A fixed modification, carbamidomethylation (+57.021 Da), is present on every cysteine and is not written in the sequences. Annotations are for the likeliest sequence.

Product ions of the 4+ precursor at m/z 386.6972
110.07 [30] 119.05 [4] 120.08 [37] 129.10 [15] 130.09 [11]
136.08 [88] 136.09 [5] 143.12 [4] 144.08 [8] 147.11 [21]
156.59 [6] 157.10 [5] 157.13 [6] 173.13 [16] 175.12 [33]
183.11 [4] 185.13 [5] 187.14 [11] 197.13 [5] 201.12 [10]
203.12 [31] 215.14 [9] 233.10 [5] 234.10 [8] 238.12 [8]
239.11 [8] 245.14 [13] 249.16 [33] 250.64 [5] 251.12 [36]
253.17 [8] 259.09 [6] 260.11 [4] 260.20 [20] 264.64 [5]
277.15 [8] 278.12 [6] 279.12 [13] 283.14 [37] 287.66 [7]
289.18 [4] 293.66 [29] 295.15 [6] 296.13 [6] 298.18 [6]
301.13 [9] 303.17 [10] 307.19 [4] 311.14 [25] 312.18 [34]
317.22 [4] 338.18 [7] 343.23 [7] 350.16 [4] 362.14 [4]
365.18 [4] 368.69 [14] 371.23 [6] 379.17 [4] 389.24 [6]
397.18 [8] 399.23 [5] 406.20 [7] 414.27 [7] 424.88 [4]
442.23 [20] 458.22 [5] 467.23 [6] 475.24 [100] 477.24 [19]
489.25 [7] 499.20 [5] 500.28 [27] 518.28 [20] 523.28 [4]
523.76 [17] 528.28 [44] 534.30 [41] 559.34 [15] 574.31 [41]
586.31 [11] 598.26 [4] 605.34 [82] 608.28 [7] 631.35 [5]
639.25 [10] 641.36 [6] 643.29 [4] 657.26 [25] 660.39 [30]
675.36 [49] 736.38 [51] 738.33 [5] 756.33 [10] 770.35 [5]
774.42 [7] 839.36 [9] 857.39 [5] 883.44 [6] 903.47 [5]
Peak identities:
mz,ion
110.07,imm(H)
136.08,imm(Y)
143.12,a2
156.59,y2²⁺
175.12,y1
238.12,y3²⁺
278.12,int GTH-H2O
287.66,y4²⁺
295.15,y2-NH3
296.13,int GTH
312.18,y2
338.18,y5²⁺
362.14,int TME
397.18,int GTHT
424.88,y10³⁺
458.22,y3-NH3
475.24,y3
499.20,int HTME
574.31,y4
675.36,y5
770.35,b7
774.42,y6
903.47,y7
Peptide matches:
1. LGTHTMEVTVYHR (prob. 99%)
Calculated mass: 1542.7613 Da
Mass error: -1.0 ppm
Explained intensity: 31%
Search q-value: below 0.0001
Source protein: Melanocyte protein PMEL (Pmel, Q60696)
Position in protein: 178-190
Taxon: Mus musculus
Another precursor seems to contribute: IYFMAGSSRK/3 at m/z 387.20, with y1 147.11, b2 277.15, y5 534.30, y6 605.34, y7 736.38, b8 857.39, y8 883.44

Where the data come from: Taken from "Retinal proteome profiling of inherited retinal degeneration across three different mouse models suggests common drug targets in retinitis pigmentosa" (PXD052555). The analysed material came from Mus musculus. Experimental condition: material: retina; genotype: Pde6b rd10 homozygous; health: retinitis pigmentosa model; time: postnatal day 38; setting: dark rearing to postnatal day 28, then cyclic light rearing for 9 days; sex: male. Digestion protease: trypsin. Peptides were fragmented with HCD and the spectra were recorded on Q Exactive.